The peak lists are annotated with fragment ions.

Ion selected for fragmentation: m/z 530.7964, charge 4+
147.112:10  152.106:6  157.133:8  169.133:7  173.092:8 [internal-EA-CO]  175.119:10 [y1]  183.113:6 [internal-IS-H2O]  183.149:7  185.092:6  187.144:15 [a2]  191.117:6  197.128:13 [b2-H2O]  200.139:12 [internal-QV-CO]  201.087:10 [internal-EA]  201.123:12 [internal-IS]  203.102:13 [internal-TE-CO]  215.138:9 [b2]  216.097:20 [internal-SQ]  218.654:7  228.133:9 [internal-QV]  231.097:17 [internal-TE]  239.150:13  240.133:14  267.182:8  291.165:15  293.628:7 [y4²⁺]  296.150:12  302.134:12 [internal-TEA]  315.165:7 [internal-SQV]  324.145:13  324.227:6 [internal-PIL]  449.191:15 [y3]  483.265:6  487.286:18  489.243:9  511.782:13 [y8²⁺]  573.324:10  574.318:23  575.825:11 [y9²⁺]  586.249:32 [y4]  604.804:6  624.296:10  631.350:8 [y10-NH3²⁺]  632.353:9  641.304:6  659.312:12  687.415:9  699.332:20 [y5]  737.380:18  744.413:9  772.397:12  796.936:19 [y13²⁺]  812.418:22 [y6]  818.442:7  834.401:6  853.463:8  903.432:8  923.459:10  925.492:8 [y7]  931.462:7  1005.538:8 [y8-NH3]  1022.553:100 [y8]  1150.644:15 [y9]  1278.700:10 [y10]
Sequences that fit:
1. LTEAISQVQKPILLHC[+57.0215]NR - 0.99
Molecular formula: C92H158N28O27S
Calculated monoisotopic mass: 2119.1572 Da
Share of listed intensity explained: 58%
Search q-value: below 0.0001
Protein: Uncharacterized protein (MEDL_47423, A0A8S3TU63)
Residues: 139-156
Protein's organism: Mytilus edulis
Neutral mass: 2119.156 Da
Residues whose order the peaks leave open: L1-T2, E3-I5, S6-V8, C16-N17

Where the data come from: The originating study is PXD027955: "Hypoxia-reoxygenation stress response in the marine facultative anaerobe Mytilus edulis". The sample was prepared from Mytilus edulis. Sample details: material: digestive gland mitochondria; extract: phosphoprotein enrichment; treatment: hypoxia-reoxygenation (10 min anoxia, 15 min reoxygenation). The protein sample was treated with trypsin for digestion. Recorded on Q Exactive.